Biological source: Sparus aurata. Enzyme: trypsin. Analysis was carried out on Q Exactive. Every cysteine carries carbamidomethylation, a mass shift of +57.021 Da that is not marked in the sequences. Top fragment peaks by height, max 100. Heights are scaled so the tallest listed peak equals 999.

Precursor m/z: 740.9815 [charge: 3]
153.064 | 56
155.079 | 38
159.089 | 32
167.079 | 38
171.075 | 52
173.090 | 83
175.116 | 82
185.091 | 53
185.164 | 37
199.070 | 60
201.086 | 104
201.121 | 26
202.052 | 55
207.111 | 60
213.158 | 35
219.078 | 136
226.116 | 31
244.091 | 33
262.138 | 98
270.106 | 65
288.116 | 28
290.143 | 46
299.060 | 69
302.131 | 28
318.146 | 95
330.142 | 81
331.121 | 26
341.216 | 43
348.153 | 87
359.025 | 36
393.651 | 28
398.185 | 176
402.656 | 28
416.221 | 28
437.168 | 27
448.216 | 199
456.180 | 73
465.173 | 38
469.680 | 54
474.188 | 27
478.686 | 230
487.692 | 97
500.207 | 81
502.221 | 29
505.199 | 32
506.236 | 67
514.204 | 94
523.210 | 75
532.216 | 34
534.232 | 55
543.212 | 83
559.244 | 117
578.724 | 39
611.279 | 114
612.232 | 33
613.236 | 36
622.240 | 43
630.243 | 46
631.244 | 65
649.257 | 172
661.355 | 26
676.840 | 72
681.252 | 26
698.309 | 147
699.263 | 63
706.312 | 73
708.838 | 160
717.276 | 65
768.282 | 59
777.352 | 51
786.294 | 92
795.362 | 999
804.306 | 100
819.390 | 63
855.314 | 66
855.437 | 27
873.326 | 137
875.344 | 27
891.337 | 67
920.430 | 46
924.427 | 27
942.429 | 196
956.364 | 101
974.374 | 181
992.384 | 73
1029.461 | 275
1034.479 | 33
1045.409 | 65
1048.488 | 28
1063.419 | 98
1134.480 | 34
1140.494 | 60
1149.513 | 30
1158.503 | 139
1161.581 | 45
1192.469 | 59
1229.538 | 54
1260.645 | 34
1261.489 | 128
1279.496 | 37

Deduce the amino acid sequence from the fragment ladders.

For precursor m/z 740.9815 and charge 3+: neutral mass 2219.923 Da.

y series, read from the C-terminus, beginning at water plus a proton (19.018):
y2 262.138: +243.120 = a gap that may be D + K, or G + W, or R + S (this step gives no order)
y3 448.216: +186.078 = W
y4 611.279: +163.063 = Y
y5 698.309: +87.030 = S
y6 795.362: +97.053 = P
y7 942.429: +147.067 = F
y8 1029.461: +87.032 = S
y9 1158.503: +129.042 = E
y10 1229.538: +71.035 = A
Spacing between the final y ion and MH+: 991.39 = unidentified residues

The b series is read from the N-terminus and starts from a proton (1.007):
b(n) 456.180: +455.173 = unidentified residues
b(n) 543.212: +87.032 = S
b(n) 630.243: +87.031 = S
b(n) 717.276: +87.033 = S
b(n) 804.306: +87.030 = S
b(n) 891.337: +87.031 = S
b(n) 992.384: +101.047 = T
b(n) 1063.419: +71.035 = A
b(n) 1192.469: +129.050 = E
b(n) 1279.496: +87.027 = S

So far the sequence reads <gap 455.173>SSSSSTAESFPSYW<gap 243.120>, with masses in place of the unread parts.

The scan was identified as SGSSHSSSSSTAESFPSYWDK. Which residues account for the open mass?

455.173 = SGSSH (calculated 455.176)
243.120 = DK (calculated 243.122)
Peptide mass: 2219.924 Da (calculated).

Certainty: 99%
Fragment matches:
155.079 → internal TA-H2O
159.089 → imm W
167.079 → internal PS-H2O
173.090 → internal TA
185.091 → internal PS
201.086 → internal AE
262.138 → y2
270.106 → internal AES-H2O
288.116 → internal AES
302.131 → internal TAE
330.142 → internal PSY-H2O
348.153 → internal PSY
393.651 → b9-H2O^2+
398.185 → y6^2+
402.656 → b9^2+
437.168 → b10-H2O^2+
448.216 → y3
456.180 → b5
465.173 → internal YWD
487.692 → b11-H2O^2+
523.210 → b12-H2O^2+
532.216 → b12^2+
534.232 → internal PSYW
543.212 → b6
611.279 → y4
612.232 → b7-H2O
630.243 → b7
631.244 → b14-H2O^2+
649.257 → internal PSYWD
698.309 → y5
699.263 → b8-H2O
717.276 → b8
777.352 → y6-H2O
786.294 → b9-H2O
795.362 → y6
804.306 → b9
873.326 → b10-H2O
891.337 → b10
924.427 → y7-H2O
942.429 → y7
974.374 → b11-H2O
992.384 → b11
1029.461 → y8
1045.409 → b12-H2O
1063.419 → b12
1140.494 → y9-H2O
1158.503 → y9
1192.469 → b13
1229.538 → y10
1261.489 → b14-H2O
1279.496 → b14